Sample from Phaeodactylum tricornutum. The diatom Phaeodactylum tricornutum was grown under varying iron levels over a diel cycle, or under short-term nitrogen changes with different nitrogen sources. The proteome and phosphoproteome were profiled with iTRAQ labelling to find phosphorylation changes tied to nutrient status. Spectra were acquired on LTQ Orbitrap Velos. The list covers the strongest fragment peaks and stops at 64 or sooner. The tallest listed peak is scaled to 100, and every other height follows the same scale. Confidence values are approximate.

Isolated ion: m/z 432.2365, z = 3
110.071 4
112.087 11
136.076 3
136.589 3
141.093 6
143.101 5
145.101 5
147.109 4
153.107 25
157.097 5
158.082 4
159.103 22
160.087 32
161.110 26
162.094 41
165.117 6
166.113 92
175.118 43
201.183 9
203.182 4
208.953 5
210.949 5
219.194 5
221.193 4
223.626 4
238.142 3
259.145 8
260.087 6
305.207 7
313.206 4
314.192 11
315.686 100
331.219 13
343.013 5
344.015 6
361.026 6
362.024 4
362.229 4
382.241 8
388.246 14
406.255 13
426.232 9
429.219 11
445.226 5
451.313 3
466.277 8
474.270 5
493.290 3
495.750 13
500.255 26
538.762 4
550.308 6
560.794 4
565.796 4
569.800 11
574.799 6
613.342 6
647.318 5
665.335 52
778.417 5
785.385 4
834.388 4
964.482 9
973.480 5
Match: [iTRAQ8plex]-TSGDLADRR (prob. 0.99)
Formula: C45[13C]7H91N18[15N]O19; Error: -5.2 ppm; Order not fixed by the main ion series: none
Ions assigned: 315.686 (y5²⁺) | 166.113 (y2²⁺) | 665.335 (b4) | 175.118 (y1) | 500.255 (y4-NH3) | 331.219 (y2) | 406.255 (b1) | 314.192 (y2-NH3) | 112.087 (immonium R-NH3) | 429.219 (y3-NH3) | 964.482 (b7) | 426.232 (precursor-H2O³⁺) | 259.145 (y4²⁺) | 305.207 (whole tag) | 260.087 (internal-SGD) | 550.308 (b3) | 613.342 (y5-NH3) | 445.226 (y8²⁺) | 647.318 (b4-H2O) | 778.417 (b5) | 785.385 (y7-NH3) | 560.794 (b8²⁺) | 313.206 (y2-H2O) | 223.626 (y3²⁺) | 493.290 (b2)